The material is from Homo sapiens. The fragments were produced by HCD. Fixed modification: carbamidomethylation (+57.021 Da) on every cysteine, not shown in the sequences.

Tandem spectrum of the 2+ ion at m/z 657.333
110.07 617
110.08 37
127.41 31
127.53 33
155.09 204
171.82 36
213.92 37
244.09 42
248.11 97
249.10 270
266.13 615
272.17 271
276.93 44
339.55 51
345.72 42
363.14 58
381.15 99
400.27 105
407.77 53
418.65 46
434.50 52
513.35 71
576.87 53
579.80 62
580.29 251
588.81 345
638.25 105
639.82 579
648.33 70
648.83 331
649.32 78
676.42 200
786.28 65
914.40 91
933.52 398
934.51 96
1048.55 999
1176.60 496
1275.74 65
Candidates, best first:
1. HQDQEYIKPR (0.99)
Modified residues: none | Chemical formula: C57H88N18O18 | Matched intensity: 78% | Bond coverage: 7 of 9 | Protein: UBX domain-containing protein 2B (UBXN2B, Q14CS0) | Protein positions: 200-209
Fragment assignments: [(110.07, "Imm-H"), (244.09, "int. QD"), (248.11, "b2-H2O"), (249.10, "b2-NH3"), (266.13, "b2"), (272.17, "y2"), (363.14, "b3-H2O"), (381.15, "b3"), (400.27, "y3"), (513.35, "y4"), (579.80, "y9-H2O 2+"), (580.29, "y9-NH3 2+"), (588.81, "y9 2+"), (638.25, "b5"), (648.33, "p-H2O 2+"), (648.83, "p-NH3 2+"), (676.42, "y5"), (914.40, "b7"), (933.52, "y7"), (1048.55, "y8"), (1176.60, "y9")]